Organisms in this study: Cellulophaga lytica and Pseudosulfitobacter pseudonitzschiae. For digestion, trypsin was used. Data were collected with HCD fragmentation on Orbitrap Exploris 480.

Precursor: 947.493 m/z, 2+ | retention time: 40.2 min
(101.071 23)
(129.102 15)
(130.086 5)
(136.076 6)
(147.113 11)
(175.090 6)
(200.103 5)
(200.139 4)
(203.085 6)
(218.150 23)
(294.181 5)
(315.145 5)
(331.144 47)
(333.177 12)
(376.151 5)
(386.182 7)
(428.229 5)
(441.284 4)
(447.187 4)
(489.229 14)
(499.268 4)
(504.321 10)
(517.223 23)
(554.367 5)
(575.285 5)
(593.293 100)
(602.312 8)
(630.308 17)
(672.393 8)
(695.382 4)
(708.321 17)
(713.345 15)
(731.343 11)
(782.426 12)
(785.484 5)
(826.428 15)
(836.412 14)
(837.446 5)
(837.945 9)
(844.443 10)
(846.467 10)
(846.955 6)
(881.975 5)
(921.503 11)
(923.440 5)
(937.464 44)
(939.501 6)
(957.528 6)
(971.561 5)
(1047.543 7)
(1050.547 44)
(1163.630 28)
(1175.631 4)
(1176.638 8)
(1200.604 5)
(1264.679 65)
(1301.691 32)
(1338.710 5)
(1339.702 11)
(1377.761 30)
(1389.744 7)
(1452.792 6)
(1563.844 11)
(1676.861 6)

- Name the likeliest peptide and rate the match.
  MAQWLTLITKDPYDAK (99%)

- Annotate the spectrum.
  101.071: Q immonium, 129.102: y1-H2O, 130.086: y1-NH3, 136.076: Y immonium, 147.113: y1, 175.090: a2, 200.103: AQ internal, 203.085: b2, 218.150: y2, 315.145: QW internal, 331.144: b3, 333.177: y3, 376.151: DPY internal, 386.182: AQW internal, 428.229: QWL internal, 447.187: PYDA internal, 489.229: a4, 499.268: AQWL internal, 517.223: b4, 575.285: y5-H2O, 593.293: y5, 602.312: a5, 630.308: b5, 708.321: y6, 713.345: b6-H2O, 782.426: y13^2+, 826.428: b7-H2O, 836.412: y7, 837.446: y14-H2O^2+, 837.945: y14-NH3^2+, 844.443: b7, 881.975: y15^2+, 937.464: y8, 957.528: b8, 1050.547: y9, 1163.630: y10, 1264.679: y11, 1301.691: b11, 1377.761: y12, 1563.844: y13
Likely interfering peptide: KAQLLYSEIDLNPLFK, charge 2, m/z 946.53; its peaks: 200.139: b2, 294.181: y2, 441.284: b4, 504.321: y4, 554.367: b5, 846.467: y7, 1175.631: y10